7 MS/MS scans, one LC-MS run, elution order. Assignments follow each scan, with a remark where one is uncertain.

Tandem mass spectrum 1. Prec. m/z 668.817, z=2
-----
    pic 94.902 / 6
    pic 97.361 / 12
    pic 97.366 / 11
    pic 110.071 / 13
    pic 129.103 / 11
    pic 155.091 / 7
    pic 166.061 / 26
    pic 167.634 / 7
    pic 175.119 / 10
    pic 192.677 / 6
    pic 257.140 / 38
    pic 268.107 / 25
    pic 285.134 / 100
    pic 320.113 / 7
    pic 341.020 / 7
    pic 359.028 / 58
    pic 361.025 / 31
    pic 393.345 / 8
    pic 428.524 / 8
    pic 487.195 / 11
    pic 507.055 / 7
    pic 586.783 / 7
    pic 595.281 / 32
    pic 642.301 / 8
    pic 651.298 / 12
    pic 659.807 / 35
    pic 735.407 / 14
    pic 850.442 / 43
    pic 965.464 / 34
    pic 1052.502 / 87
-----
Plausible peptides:
1. FHSN[Deamidated]DKFTPSR: 99%
Modifications: deamidation on N4
Explained intensity: 61%
Backbone bonds with an ion: 6 of 10
Source protein: Extracellular solute-binding protein, family 5 (Pden_1671, A1B2M4)
Order taken from the database: K6-S10
Assigned peaks:
- 175.119: y1
- 735.407: y6
- 850.442: y7
- 965.464: y8
- 1052.502: y9
- 595.281: y10++
- 285.134: b2
- 487.195: b4
- 257.140: a2
- 659.807: prec-H2O++
- 110.071: imm H

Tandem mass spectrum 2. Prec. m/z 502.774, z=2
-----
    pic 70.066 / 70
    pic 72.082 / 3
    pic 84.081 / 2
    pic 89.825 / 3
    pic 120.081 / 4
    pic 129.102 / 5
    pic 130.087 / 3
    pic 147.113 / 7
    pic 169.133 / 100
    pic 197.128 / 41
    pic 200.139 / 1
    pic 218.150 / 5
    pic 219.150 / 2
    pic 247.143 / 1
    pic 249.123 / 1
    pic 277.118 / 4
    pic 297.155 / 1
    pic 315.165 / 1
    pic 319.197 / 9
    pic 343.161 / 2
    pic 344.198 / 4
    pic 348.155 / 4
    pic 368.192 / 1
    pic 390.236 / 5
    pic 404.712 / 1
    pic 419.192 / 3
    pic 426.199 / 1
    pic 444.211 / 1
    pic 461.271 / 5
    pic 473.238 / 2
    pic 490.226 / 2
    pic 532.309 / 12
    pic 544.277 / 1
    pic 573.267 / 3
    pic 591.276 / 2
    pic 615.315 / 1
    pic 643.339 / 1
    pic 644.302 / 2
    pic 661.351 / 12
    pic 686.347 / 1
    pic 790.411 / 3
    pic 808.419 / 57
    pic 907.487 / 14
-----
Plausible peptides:
1. PVFEAAATAK: 99%
Modifications: none
Explained intensity: 96%
Backbone bonds with an ion: 9 of 9
Source protein: Malate dehydrogenase (Oxaloacetate-decarboxylating) (NADP(+))., Phosphate acetyltransferase (Pden_2224, A1B472)
Order taken from the database: none
Assigned peaks:
- 147.113: y1
- 218.150: y2
- 319.197: y3
- 390.236: y4
- 461.271: y5
- 532.309: y6
- 661.351: y7
- 808.419: y8
- 404.712: y8++
- 907.487: y9
- 197.128: b2
- 344.198: b3
- 473.238: b4
- 544.277: b5
- 615.315: b6
- 686.347: b7
- 129.102: y1-H2O
- 130.087: y1-NH3
- 200.139: y2-H2O
- 643.339: y7-H2O
- 790.411: y8-H2O
- 169.133: a2
- 219.150: int VF-CO
- 247.143: int VF
- 249.123: int FE-CO
- 277.118: int FE
- 315.165: int AAAT
- 343.161: int EAAA
- 348.155: int FEA
- 419.192: int FEAA
- 70.066: imm P
- 72.082: imm V
- 84.081: imm K-NH3
- 120.081: imm F

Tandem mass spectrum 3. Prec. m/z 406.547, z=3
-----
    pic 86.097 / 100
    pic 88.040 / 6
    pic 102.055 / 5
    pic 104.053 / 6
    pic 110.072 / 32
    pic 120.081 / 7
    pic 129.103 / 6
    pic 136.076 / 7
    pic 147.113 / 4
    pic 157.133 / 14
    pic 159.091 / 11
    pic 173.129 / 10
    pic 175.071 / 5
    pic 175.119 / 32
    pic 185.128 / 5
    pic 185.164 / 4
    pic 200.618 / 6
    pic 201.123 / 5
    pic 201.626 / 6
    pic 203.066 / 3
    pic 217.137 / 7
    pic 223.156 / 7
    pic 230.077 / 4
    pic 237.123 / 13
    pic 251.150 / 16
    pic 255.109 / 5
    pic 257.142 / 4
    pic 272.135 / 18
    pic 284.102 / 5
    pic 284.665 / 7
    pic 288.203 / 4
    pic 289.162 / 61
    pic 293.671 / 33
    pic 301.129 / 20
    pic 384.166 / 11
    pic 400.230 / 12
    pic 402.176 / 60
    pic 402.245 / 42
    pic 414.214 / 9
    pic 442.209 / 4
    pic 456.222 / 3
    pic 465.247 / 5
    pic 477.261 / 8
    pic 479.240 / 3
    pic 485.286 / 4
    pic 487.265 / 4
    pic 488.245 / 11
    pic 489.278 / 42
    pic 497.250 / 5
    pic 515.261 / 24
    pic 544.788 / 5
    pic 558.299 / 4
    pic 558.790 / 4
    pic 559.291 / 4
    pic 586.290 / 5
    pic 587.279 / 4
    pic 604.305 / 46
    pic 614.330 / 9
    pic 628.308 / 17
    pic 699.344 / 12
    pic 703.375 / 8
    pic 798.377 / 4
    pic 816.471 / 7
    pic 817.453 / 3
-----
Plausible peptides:
1. TYHLVN[Deamidated]SINR: 99%
Modifications: deamidation on N6
Explained intensity: 73%
Backbone bonds with an ion: 9 of 9
Source protein: Transcription termination/antitermination protein NusG (nusG, A1B010)
Order taken from the database: none
Assigned peaks:
- 175.119: y1
- 289.162: y2
- 402.245: y3
- 201.626: y3++
- 489.278: y4
- 604.305: y5
- 703.375: y6
- 477.261: y8++
- 558.790: y9++
- 402.176: b3
- 515.261: b4
- 614.330: b5
- 272.135: y2-NH3
- 586.290: y5-H2O
- 587.279: y5-NH3
- 384.166: b3-H2O
- 497.250: b4-H2O
- 798.377: b7-H2O
- 237.123: a2
- 487.265: a4
- 173.129: int SI-CO
- 175.071: int N[Deamidated]S-CO
- 201.123: int SI
- 203.066: int N[Deamidated]S
- 223.156: int HL-CO
- 251.150: int HL
- 301.129: int YH
- 414.214: int YHL
- 465.247: int HLVN[Deamidated]
- 86.097: imm L/I
- 110.072: imm H
- 136.076: imm Y
- 559.291: y9++ iso1

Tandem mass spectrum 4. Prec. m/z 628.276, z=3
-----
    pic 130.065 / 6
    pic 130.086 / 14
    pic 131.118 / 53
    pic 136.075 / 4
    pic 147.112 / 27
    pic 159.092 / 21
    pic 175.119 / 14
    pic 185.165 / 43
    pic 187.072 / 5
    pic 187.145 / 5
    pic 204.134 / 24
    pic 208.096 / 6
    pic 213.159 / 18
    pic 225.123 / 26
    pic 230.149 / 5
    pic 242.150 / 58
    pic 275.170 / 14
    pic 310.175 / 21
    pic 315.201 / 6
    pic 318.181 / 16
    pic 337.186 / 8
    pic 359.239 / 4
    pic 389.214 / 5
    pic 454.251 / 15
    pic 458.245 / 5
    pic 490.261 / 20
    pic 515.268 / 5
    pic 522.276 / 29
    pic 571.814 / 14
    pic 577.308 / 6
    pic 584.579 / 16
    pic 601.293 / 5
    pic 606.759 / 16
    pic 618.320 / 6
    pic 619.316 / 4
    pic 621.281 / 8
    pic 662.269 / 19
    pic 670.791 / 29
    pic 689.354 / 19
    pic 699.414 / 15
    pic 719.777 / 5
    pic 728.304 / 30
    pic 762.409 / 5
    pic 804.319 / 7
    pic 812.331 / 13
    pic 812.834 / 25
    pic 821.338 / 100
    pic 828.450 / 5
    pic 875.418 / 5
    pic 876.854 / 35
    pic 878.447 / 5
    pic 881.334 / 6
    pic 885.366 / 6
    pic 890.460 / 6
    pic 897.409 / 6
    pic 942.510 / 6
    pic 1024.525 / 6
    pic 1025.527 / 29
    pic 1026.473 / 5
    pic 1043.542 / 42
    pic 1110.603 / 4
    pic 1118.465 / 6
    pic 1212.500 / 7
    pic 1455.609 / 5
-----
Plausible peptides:
1. LQWDQGEEGEAQTNAGK, carrying a sodium ion in place of a proton (+21.982 Da) at an undetermined site: 90%
Source protein: Outer membrane porin (Pden_2763, A1B5Q3)
Assigned peaks:
- 147.112: y1
- 204.134: y2
- 275.170: y3
- 389.214: y4
- 490.261: y5
- 618.320: y6
- 689.354: y7
- 897.409: y9
- 1212.500: y12
- 606.759: y12++
- 670.791: y13++
- 1455.609: y14
- 728.304: y14++
- 821.338: y15++
- 885.366: y16++
- 242.150: b2
- 130.086: y1-NH3
- 601.293: y6-NH3
- 662.269: y13-NH3++
- 719.777: y14-NH3++
- 812.331: y15-H2O++
- 812.834: y15-NH3++
- 876.854: y16-NH3++
- 225.123: b2-NH3
- 187.072: int GE
- 159.092: imm W

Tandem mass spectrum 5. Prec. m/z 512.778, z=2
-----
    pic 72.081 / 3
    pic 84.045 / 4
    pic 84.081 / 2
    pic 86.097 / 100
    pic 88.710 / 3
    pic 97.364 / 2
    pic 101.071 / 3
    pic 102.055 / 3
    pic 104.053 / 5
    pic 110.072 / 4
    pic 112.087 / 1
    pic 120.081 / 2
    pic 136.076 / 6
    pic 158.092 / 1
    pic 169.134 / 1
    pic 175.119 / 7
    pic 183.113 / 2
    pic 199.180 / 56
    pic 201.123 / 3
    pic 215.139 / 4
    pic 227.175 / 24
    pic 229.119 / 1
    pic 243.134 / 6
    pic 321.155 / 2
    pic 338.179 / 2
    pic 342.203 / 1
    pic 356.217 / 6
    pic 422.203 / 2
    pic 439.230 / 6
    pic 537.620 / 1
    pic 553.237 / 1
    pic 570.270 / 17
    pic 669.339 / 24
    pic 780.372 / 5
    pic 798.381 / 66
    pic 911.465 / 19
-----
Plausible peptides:
1. ILEVMTYR: 99%
Modifications: none
Explained intensity: 95%
Backbone bonds with an ion: 7 of 7
Source protein: Pyruvate dehydrogenase E1 component subunit alpha (pdhA, A1B8W4)
Order taken from the database: none
Assigned peaks:
- 175.119: y1
- 338.179: y2
- 439.230: y3
- 570.270: y4
- 669.339: y5
- 798.381: y6
- 911.465: y7
- 227.175: b2
- 356.217: b3
- 158.092: y1-NH3
- 321.155: y2-NH3
- 422.203: y3-NH3
- 780.372: y6-H2O
- 199.180: a2
- 201.123: int EV-CO
- 215.139: int LE-CO
- 229.119: int EV
- 243.134: int LE
- 342.203: int LEV
- 72.081: imm V
- 84.045: imm E-H2O
- 86.097: imm L/I
- 102.055: imm E
- 104.053: imm M
- 112.087: imm R-NH3
- 136.076: imm Y

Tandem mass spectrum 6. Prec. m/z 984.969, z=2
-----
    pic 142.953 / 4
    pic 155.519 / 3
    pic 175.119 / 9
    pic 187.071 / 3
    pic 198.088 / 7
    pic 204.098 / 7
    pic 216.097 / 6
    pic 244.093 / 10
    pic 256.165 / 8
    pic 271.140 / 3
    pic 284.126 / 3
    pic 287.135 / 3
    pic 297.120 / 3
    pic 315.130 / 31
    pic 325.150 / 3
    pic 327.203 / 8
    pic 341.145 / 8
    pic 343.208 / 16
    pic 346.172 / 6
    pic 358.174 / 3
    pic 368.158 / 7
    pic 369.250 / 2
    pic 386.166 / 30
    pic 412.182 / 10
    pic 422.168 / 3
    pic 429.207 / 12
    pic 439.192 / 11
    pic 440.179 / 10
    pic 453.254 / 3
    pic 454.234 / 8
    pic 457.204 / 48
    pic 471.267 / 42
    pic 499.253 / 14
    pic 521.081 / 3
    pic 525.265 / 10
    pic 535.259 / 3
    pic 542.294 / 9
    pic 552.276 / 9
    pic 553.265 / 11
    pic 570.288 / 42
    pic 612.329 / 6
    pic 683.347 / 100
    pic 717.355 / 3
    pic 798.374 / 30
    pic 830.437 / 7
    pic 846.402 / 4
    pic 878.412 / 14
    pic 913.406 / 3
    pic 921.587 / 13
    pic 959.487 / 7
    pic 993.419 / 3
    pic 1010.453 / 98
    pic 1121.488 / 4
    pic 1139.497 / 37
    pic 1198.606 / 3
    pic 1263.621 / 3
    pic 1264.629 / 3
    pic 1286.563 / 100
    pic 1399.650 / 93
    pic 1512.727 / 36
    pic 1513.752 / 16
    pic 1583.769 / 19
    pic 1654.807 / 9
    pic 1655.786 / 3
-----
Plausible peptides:
1. AN[Deamidated]QAAIIFEPDDPDQPAR: 98%
Modifications: deamidation on N2
Explained intensity: 86%
Backbone bonds with an ion: 14 of 17
Source protein: Acetyl-coenzyme A synthetase (acsA, A1BAR9)
Order taken from the database: A1-N2, P13-D14, P16-A17
Assigned peaks:
- 175.119: y1
- 343.208: y3
- 471.267: y4
- 683.347: y6
- 798.374: y7
- 913.406: y8
- 1010.453: y9
- 1139.497: y10
- 1286.563: y11
- 1399.650: y12
- 1512.727: y13
- 1583.769: y14
- 1654.807: y15
- 187.071: b2
- 315.130: b3
- 386.166: b4
- 457.204: b5
- 570.288: b6
- 830.437: b8
- 959.487: b9
- 453.254: y4-H2O
- 993.419: y9-NH3
- 1121.488: y10-H2O
- 297.120: b3-H2O
- 368.158: b4-H2O
- 439.192: b5-H2O
- 440.179: b5-NH3
- 552.276: b6-H2O
- 553.265: b6-NH3
- 287.135: a3
- 358.174: a4
- 429.207: a5
- 542.294: a6
- 216.097: int N[Deamidated]Q-CO
- 244.093: int N[Deamidated]Q
- 256.165: int AAI
- 271.140: int QAA
- 341.145: int PDQ
- 369.250: int AAII
- 412.182: int DQPA

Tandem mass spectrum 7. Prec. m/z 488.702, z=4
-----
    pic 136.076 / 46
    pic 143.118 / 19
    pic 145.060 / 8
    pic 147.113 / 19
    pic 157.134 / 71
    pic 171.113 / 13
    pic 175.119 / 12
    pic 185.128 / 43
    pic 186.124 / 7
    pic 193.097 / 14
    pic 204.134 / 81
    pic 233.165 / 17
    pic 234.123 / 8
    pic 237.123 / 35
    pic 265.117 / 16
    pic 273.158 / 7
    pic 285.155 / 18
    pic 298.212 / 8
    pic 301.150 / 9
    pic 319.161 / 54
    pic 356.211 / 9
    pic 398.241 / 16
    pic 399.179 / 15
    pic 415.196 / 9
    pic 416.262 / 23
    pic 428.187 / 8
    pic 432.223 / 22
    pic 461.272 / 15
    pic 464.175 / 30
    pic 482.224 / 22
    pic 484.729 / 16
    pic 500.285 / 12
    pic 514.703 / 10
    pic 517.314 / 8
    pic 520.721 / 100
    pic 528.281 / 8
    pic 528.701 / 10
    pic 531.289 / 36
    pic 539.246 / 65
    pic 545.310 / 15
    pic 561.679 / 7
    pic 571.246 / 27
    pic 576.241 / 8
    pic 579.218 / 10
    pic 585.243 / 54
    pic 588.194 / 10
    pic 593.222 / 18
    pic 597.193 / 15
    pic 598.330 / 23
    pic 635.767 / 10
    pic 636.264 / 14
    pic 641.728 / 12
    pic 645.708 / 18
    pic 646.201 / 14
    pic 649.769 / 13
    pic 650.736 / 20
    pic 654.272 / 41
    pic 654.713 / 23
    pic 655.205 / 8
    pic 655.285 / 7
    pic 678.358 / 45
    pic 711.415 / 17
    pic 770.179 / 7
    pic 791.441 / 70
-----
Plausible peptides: none found

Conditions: The sample under study is from Paracoccus denitrificans SD1. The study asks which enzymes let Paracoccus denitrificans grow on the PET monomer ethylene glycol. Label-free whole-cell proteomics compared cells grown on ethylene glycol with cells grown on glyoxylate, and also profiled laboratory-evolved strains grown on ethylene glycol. The sample: material: cells. Enzymatic digestion was performed using trypsin. Instrument and fragmentation method: Orbitrap Exploris 480, HCD.